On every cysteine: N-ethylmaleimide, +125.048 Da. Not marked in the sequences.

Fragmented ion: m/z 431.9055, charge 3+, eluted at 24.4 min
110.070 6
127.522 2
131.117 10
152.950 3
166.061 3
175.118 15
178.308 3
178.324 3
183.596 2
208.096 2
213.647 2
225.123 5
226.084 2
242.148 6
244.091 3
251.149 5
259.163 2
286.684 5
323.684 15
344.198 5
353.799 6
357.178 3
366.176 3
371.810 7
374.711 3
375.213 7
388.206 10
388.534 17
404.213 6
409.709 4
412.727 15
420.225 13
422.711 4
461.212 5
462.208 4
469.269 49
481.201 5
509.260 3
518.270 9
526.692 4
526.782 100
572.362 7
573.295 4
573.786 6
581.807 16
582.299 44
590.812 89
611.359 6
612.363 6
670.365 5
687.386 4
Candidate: IQDLHDQLRR (firm)
Precursor mass error: -0.2 ppm
Bonds covered: 7 of 9
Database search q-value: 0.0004
Order taken from the database: Q7-R9
Assignments: y8++ (526.782), y9++ (590.812), y7++ (469.269), y9-NH3++ (582.299), y9-H2O++ (581.807), y1+ (175.118), y6++ (412.727), y8-NH3++ (518.270), y4+ (572.362), y6-NH3++ (404.213), b2+ (242.148), imm H (110.070), y5-NH3+ (670.365), b2-NH3+ (225.123), LH internal (251.149), y5++ (344.198), y4++ (286.684), DLHD internal (481.201), y5+ (687.386), QD internal (244.091), b3+ (357.178), DLH internal (366.176)

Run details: Species listed for the study: Yarrowia lipolytica and Rhodotorula toruloides. Experimental condition: strain: IFO0880; material: cells; method: label-free data-dependent acquisition, Orbitrap Fusion Lumos. The digesting enzyme was trypsin. Ion dissociation was performed by HCD.